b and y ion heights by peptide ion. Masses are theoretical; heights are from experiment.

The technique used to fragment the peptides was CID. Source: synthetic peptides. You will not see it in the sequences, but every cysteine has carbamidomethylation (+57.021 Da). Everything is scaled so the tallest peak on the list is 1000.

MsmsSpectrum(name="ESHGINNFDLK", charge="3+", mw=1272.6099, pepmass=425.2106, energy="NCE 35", mass_to_charge=[147.113, 260.197, 261.650, 262.627, 318.671, 319.648, 354.141, 375.224, 376.670, 450.204, 507.717, 522.292, 524.246, 636.335, 638.289, 750.378], I=[95, 1000, 190, 95, 190, 48, 95, 1000, 333, 95, 810, 857, 95, 381, 95, 48], label=["y_1", "y_2", "y_4^2", "b_5^2", "y_5^2", "b_6^2", "b_3", "y_3", "b_7^2", "b_8^2", "b_9^2", "y_4", "b_5", "y_5", "b_6", "y_6"])

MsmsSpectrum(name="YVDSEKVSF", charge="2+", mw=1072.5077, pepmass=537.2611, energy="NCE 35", mass_to_charge=[166.086, 253.118, 263.139, 378.166, 454.722, 455.729, 465.198, 480.282, 594.241, 609.324, 696.356, 722.336, 811.383, 821.404, 908.436, 910.452], I=[70, 130, 320, 80, 40, 10, 20, 50, 40, 50, 110, 30, 1000, 180, 160, 30], label=["y_1", "y_2", "b_2", "b_3", "b_8^2", "y_8^2", "b_4", "y_4", "b_5", "y_5", "y_6", "b_6", "y_7", "b_7", "b_8", "y_8"])

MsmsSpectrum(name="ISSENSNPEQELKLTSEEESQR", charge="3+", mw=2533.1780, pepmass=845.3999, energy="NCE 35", mass_to_charge=[390.210, 417.198, 483.212, 519.252, 531.241, 603.802, 618.273, 648.295, 660.344, 724.865, 728.849, 732.316, 777.337, 785.391, 788.894, 829.369, 835.915, 853.416, 864.369, 901.942, 943.953, 958.411, 958.963, 965.417, 1002.479, 1008.474, 1059.501, 1072.995, 1078.501, 1086.470, 1116.511, 1124.022, 1167.538, 1206.596, 1211.054, 1215.512, 1328.596], I=[40, 10, 10, 70, 40, 130, 30, 90, 70, 60, 30, 80, 130, 50, 80, 20, 120, 20, 280, 1000, 20, 10, 450, 230, 430, 40, 540, 20, 130, 20, 20, 170, 720, 20, 310, 70, 40], label=["y_3", "b_4", "y_8^2", "y_4", "b_5", "y_10^2", "b_6", "y_5", "y_11^2", "y_12^2", "b_13^2", "b_7", "y_6", "b_14^2", "y_13^2", "b_8", "b_15^2", "y_14^2", "y_7", "y_15^2", "b_17^2", "b_9", "y_16^2", "y_8", "y_17^2", "b_18^2", "y_18^2", "b_19^2", "y_9", "b_10", "b_20^2", "y_19^2", "y_20^2", "y_10", "y_21^2", "b_11", "b_12"])

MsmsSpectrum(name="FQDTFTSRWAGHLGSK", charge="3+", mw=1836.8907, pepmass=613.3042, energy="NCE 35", mass_to_charge=[276.134, 391.161, 492.209, 506.278, 541.309, 549.794, 585.272, 598.331, 600.318, 669.368, 673.852, 717.831, 724.376, 774.373, 781.889, 802.884, 845.918, 855.447], I=[70, 20, 20, 10, 10, 30, 30, 40, 80, 30, 90, 30, 150, 30, 1000, 10, 90, 20], label=["b_2", "b_3", "b_4", "y_9^2", "y_5", "y_10^2", "b_9^2", "y_6", "y_11^2", "y_7", "y_12^2", "b_12^2", "y_13^2", "b_13^2", "y_14^2", "b_14^2", "y_15^2", "y_8"])

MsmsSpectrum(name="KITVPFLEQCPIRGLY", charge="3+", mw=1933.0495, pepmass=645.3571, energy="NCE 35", mass_to_charge=[352.187, 359.716, 439.731, 442.302, 464.779, 503.761, 508.288, 528.808, 568.282, 608.823, 686.424, 713.892, 718.425, 746.884, 791.942, 799.508, 820.453, 876.995, 928.550, 1056.609], I=[36, 55, 55, 164, 36, 55, 91, 91, 18, 200, 18, 73, 255, 291, 345, 55, 636, 1000, 36, 18], label=["y_3", "y_6^2", "y_7^2", "b_4", "b_8^2", "y_8^2", "y_4", "b_9^2", "y_9^2", "b_10^2", "b_6", "b_12^2", "y_6", "y_12^2", "b_13^2", "b_7", "b_14^2", "b_15^2", "b_8", "b_9"])